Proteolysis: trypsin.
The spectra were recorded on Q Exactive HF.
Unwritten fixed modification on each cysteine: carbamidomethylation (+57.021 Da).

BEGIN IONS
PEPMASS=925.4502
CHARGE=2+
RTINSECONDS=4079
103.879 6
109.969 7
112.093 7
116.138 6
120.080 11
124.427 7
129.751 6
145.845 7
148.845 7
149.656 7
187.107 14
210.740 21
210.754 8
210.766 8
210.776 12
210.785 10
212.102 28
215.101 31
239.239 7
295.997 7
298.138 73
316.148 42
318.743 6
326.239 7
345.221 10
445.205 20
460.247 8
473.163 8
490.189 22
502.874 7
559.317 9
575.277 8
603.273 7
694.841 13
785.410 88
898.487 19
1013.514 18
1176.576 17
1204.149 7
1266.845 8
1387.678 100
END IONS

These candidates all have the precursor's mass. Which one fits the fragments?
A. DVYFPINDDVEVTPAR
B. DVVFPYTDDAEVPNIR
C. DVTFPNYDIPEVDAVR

C fits best.

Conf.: confident
Assigned peaks: imm(F) = 120.080 | a2 = 187.107 | internal PN = 212.102 | b2 = 215.101 | b3-H2O = 298.138 | b3 = 316.148 | y3 = 345.221 | b4-H2O = 445.205 | y4 = 460.247 | internal PNYD = 490.189 | y5 = 559.317 | internal PNYDI = 603.273 | y7 = 785.410 | y8 = 898.487 | y9 = 1013.514 | y10 = 1176.576 | y12 = 1387.678